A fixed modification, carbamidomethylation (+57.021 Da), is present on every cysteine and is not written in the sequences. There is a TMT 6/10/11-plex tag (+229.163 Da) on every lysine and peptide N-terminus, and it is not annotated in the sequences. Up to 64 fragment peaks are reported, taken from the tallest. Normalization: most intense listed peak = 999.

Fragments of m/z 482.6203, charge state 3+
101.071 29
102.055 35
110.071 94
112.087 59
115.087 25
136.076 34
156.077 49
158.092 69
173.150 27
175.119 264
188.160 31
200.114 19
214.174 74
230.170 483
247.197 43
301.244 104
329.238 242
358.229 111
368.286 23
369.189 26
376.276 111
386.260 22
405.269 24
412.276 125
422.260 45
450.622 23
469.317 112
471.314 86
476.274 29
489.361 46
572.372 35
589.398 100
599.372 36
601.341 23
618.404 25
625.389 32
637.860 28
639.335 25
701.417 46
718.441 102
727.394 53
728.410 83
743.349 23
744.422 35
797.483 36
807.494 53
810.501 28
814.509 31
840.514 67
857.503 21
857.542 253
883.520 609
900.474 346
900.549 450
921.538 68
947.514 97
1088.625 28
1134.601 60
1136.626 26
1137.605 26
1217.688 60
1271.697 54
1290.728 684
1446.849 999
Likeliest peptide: QLQEEGKR (prob. 90%)
Modifications: only the fixed ones
Molecular formula: C56[13C]8H110N16[15N]2O19
Error: -0.9 ppm
Share of listed intensity explained: 22%
Bond coverage: 6 of 7
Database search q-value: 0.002
Protein match: Copper-transporting ATPase 1 (ATP7A, Q04656)
Position in protein: 1288-1295
Peak annotations: 101.071 -> imm(Q), 102.055 -> imm(E), 112.087 -> imm(R-NH3), 158.092 -> y1-NH3, 175.119 -> y1, 230.170 -> tag ion, 358.229 -> b1, 471.314 -> b2, 572.372 -> y3-NH3, 589.398 -> y3, 599.372 -> b3, 701.417 -> y4-NH3, 718.441 -> y4, 728.410 -> b4, 1088.625 -> y7

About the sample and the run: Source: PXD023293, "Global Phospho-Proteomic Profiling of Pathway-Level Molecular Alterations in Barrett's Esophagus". organism=Homo sapiens. Experimental condition: material: esophageal biopsy; multiplexed: Barrett's esophagus, paired adjacent normal and non-Barrett's control biopsies. The protein sample was treated with trypsin for digestion. Source instrument: Q Exactive HF-X. Fragments with a clear isotope pattern were recalculated as singly charged ions.